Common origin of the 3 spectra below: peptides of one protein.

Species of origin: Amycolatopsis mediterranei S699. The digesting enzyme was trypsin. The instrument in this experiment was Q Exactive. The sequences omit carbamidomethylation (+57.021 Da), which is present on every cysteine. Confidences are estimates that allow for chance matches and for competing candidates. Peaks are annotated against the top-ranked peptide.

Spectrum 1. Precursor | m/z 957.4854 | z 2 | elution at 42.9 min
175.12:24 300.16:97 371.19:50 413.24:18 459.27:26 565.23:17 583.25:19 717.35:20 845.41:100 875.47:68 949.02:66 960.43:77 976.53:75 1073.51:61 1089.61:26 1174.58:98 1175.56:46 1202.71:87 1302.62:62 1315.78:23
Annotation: 175.12 is y1+, 459.27 is y4+, 717.35 is y6+, 845.41 is y8+, 960.43 is y9+, 1073.51 is y10+, 1174.58 is y11+, 1302.62 is y12+, 300.16 is b3+, 413.24 is b4+, 371.19 is int(GELA)
Plausible peptides:
#1 IGELAQQTLDGAEEGVQR, probability 99%
Apparently also in the isolation window: QQGANTILITPSSSTGVLK, 2+, precursor 958.03. Ions: 875.47 is y9+, 976.53 is y10+, 1089.61 is y11+, 1315.78 is y13+

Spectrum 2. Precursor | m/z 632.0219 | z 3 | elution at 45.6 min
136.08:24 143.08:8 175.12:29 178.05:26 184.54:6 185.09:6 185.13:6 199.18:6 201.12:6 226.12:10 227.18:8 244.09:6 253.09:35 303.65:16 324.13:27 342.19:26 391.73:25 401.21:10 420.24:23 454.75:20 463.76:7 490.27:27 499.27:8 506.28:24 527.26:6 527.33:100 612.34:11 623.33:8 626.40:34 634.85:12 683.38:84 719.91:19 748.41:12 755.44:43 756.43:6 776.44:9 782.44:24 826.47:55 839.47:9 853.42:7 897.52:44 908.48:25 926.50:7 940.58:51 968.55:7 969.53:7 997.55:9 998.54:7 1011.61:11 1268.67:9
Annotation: 175.12 is y1+, 527.33 is y5+, 626.40 is y6+, 755.44 is y7+, 826.47 is y8+, 897.52 is y9+, 968.55 is y10+, 499.27 is b5+, 612.34 is b6+, 683.38 is b7+, 342.19 is b7++, 782.44 is b8+, 391.73 is b8++, 839.47 is b9+, 420.24 is b9++, 926.50 is b10+, 463.76 is b10++, 997.55 is b11+, 1268.67 is b14+, 908.48 is b10-H2O+, 454.75 is b10-H2O++, 490.27 is b11-H2O++, 143.08 is int(AA), 185.13 is int(LA), 244.09 is int(GAD)
Plausible peptides:
#1 RGADVLAVGSAAAEVPAALR, probability 99%

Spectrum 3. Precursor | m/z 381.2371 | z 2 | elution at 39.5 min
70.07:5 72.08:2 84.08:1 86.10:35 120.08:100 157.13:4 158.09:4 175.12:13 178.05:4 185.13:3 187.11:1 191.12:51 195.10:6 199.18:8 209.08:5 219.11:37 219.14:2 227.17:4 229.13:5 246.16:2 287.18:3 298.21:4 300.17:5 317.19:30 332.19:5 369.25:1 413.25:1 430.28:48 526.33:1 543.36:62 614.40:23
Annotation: 175.12 is y1+, 246.16 is y2+, 317.19 is y3+, 430.28 is y4+, 543.36 is y5+, 614.40 is y6+, 219.11 is b2+, 332.19 is b3+, 158.09 is y1-NH3+, 229.13 is y2-NH3+, 300.17 is y3-NH3+, 413.25 is y4-NH3+, 526.33 is y5-NH3+, 191.12 is a2+, 157.13 is int(AL-CO), 185.13 is int(AL), 199.18 is int(LL-CO), 227.17 is int(LL), 298.21 is int(ALL), 369.25 is int(ALLA), 86.10 is immonium L/I, 120.08 is immonium F
Plausible peptides:
#1 FALLAAR, probability 99%

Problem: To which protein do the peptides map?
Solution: Glucosamine-6-phosphate deaminase (RAM_44060, A0A9R0UDT2).

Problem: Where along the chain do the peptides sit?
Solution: FALLAAR (45-51), IGELAQQTLDGAEEGVQR (181-198), RGADVLAVGSAAAEVPAALR (281-300).

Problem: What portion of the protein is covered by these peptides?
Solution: 45 of its 347 residues (13%).